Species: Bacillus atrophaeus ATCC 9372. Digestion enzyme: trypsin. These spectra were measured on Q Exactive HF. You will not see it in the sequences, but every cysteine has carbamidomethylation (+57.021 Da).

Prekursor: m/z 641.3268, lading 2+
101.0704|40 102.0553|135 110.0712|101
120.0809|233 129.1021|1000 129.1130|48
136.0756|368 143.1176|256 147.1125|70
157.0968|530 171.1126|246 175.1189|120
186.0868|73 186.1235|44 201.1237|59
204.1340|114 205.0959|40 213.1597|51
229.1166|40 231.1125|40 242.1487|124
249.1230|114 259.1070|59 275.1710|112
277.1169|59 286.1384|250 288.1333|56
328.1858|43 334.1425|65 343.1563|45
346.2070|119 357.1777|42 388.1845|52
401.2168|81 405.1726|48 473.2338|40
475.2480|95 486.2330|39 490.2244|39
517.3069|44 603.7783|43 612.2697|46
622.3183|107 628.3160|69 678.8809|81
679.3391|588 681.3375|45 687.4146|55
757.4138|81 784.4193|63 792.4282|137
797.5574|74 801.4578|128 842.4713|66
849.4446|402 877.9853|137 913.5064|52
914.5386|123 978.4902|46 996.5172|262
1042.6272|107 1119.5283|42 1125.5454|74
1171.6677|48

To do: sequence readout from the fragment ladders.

With m/z 641.3268 and charge 2+, the precursor has a neutral mass of 1280.639 Da.

With water plus a proton (19.018) as the starting point, the y ladder from the C-terminus reads:
y1 147.1125: +128.0947 = K
y2 204.1340: +57.0215 = G
y3 275.1710: +71.0370 = A
y4 346.2070: +71.0360 = A
y5 475.2480: +129.0410 = E
y6 622.3183: +147.0703 = F
y7 679.3391: +57.0208 = G
y8 792.4282: +113.0891 = L/I
y9 849.4446: +57.0164 = G
y10 996.5172: +147.0726 = F
y11 1125.5454: +129.0282 = E
Step from the last y ion to MH+: 156.10 = a gap that fits R, or G + V (order open)

The b ions, taken from the N-terminus, build up from a proton (1.007):
b? 157.0968: +156.0895 = a gap that fits R, or G + V (order open)
b? 286.1384: +129.0416 = E
b? 490.2244: +204.0860 = a gap that fits F + G (order open)

Combined: (156.0895 Da)EFGLGFEAAGK. These steps give only the mass of each gap. L = Leu or Ile.

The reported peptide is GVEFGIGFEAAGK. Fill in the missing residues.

156.0895 Da is GV, whose residues add up to 156.090.
Calculated mass 1280.640 Da; observed 1280.639 Da.

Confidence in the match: 99%
What each peak is: 102.0553 is immonium E, 120.0809 is immonium F, 129.1021 is a2, 143.1176 is internal GI-CO, 147.1125 is y1, 157.0968 is b2, 171.1126 is internal GI, 186.1235 is y2-H2O, 201.1237 is internal VE-CO, 204.1340 is y2, 205.0959 is internal FG, 229.1166 is internal VE, 249.1230 is internal EF-CO, 259.1070 is internal EF-H2O, 275.1710 is y3, 277.1169 is internal EF, 286.1384 is b3, 346.2070 is y4, 405.1726 is internal GFEA, 475.2480 is y5, 490.2244 is b5, 622.3183 is y6, 679.3391 is y7, 792.4282 is y8, 849.4446 is y9, 996.5172 is y10, 1125.5454 is y11